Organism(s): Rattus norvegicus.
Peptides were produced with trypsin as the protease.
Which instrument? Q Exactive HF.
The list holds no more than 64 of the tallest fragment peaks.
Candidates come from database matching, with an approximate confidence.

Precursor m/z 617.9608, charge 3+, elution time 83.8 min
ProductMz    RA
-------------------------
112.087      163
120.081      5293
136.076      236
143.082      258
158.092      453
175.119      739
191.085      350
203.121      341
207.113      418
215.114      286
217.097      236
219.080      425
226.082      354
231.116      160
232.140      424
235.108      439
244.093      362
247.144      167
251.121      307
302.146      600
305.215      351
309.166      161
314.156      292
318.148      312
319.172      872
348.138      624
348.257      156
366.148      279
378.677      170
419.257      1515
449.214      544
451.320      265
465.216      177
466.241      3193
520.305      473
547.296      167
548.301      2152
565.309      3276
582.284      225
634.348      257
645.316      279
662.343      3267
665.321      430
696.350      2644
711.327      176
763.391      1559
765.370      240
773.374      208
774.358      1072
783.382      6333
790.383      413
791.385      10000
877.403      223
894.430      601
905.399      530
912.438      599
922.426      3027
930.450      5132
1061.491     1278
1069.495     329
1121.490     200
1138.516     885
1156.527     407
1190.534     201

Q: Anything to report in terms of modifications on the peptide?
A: Reportable modification: yes; a TMTpro tag on the N-terminus.

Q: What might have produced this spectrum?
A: [+304.2071]-NENEMFSMVFSGR [0.99]

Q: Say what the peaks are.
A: 175.119 (y1), 232.140 (y2), 319.172 (y3), 466.241 (y4), 565.309 (y5), 696.350 (y6), 783.382 (y7), 930.450 (y8), 1061.491 (y9), 1190.534 (y10), 419.257 (b1), 548.301 (b2), 662.343 (b3), 791.385 (b4), 922.426 (b5), 1069.495 (b6), 1156.527 (b7), 158.092 (y1-NH3), 215.114 (y2-NH3), 302.146 (y3-NH3), 449.214 (y4-NH3), 547.296 (y5-H2O), 765.370 (y7-H2O), 912.438 (y8-H2O), 645.316 (b3-NH3), 773.374 (b4-H2O), 774.358 (b4-NH3), 905.399 (b5-NH3), 1138.516 (b7-H2O), 520.305 (a2), 634.348 (a3), 763.391 (a4), 894.430 (a5), 191.085 (internal SM-CO), 203.121 (internal MV-CO), 207.113 (internal FS-CO), 217.097 (internal FS-H2O), 219.080 (internal SM), 226.082 (internal EN-H2O), 231.116 (internal MV), 235.108 (internal FS), 244.093 (internal EN), 247.144 (internal VF), 318.148 (internal SMV), 348.138 (internal MFS-H2O), 366.148 (internal MFS), 465.216 (internal FSMV), 112.087 (imm(R-NH3)), 120.081 (imm(F)), 305.215 (whole tag)

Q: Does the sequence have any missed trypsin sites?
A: No site was missed.

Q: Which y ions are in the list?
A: y1, y2, y3, y4, y5, y6, y7, y8, y9 and y10.

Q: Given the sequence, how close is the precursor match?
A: theoretical_mz=617.9611; error=-0.6 ppm.

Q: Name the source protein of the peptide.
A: V-type proton ATPase 116 kDa subunit a 1 (Atp6v0a1, P25286), residues 435 to 447.